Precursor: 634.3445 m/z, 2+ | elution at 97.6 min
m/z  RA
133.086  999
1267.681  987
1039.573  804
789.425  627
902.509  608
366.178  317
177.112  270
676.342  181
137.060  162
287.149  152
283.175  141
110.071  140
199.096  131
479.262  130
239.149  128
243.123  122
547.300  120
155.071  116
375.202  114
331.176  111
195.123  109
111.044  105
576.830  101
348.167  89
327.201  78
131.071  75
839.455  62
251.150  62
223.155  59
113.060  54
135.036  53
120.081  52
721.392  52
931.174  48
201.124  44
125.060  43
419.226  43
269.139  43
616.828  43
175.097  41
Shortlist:
  DIHLLEVRSW - 0.99
PTMs: none
Molecular formula: C58H90N16O16
Calculated mass: 1266.6721 Da
Mass error: +1.9 ppm
Share of listed intensity explained: 57%
Organism: Homo sapiens
Precursor neutral mass: 1266.674 Da
Fragment annotation:
Imm-H	110.071
a2	201.124
int IH-CO	223.155
int IH	251.150
b3-H2O	348.167
b3	366.178
b4	479.262
y4	547.300
y9^2	576.830
y5	676.342
b6	721.392
y6	789.425
y7	902.509
y8	1039.573
prec	1267.681

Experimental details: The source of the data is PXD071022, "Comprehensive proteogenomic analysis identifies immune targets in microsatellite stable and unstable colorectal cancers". The sample was obtained from Homo sapiens. The sample: material: primary tumor tissue (large intestine); clinical group: colorectal adenocarcinoma; extract: HLA class I peptides (W6/32 immunoprecipitation). The peptides were measured without protease digestion. Spectra from Orbitrap Ascend.